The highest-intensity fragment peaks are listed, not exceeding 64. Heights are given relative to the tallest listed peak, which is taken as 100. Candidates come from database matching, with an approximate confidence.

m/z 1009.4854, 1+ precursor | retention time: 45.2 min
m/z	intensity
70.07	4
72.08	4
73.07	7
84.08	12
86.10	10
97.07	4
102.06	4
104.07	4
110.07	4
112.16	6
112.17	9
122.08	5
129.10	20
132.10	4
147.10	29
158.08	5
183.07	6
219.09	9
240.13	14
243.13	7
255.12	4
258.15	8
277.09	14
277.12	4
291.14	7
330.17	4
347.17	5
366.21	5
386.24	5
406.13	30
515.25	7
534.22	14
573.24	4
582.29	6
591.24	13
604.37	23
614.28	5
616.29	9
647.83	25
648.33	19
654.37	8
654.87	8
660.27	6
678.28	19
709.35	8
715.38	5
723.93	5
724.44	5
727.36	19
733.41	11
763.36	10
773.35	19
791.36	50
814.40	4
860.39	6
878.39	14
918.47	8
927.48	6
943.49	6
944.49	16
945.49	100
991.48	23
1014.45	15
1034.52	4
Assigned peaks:
m/z 132.10: y1 +L
m/z 604.37: y6
m/z 733.41: y7 +E
m/z 277.09: b2 +M[Oxidation]E
m/z 406.13: b3 +E
m/z 534.22: b4 +K
m/z 591.24: b5 +G
m/z 678.28: b6 +S
m/z 791.36: b7 +I
m/z 878.39: b8 +S
m/z 573.24: b5-H2O
m/z 614.28: b6-CH4SO
m/z 660.27: b6-H2O
m/z 727.36: b7-CH4SO
m/z 773.35: b7-H2O
m/z 814.40: b8-CH4SO
m/z 860.39: b8-H2O
m/z 763.36: a7
m/z 945.49: precursor-CH4SO
m/z 991.48: precursor-H2O
m/z 240.13: int. GSI-H2O
m/z 258.15: int. GSI
m/z 386.24: int. KGSI
m/z 84.08: immonium K-NH3
m/z 86.10: immonium L/I
m/z 102.06: immonium E
Call: M[Oxidation]EEKGSISL - high, 99%
Formula: C41H72N10O17S
Theoretical neutral mass: 1008.4798 Da
Share of listed intensity explained: 58%
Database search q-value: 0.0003
Source protein: Probable E3 ubiquitin-protein ligase HERC1 (HERC1, Q15751)
Species: Homo sapiens
Neutral mass: 1008.478 Da

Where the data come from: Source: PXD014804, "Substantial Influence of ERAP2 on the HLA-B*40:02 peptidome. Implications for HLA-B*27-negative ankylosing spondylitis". Sample: Homo sapiens. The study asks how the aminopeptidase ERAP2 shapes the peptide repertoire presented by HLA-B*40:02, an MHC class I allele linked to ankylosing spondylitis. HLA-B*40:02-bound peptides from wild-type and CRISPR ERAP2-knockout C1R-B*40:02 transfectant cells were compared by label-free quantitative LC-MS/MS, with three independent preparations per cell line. Sample details: strain: HMy2.C1R transfected with HLA-B*40:02; material: B lymphoblastoid cells; extract: HLA class I-bound peptides (W6/32 immunoaffinity, acid elution). Keep in mind that nobody digested this sample with a protease before measuring it. Run on Q Exactive, fragmented with HCD.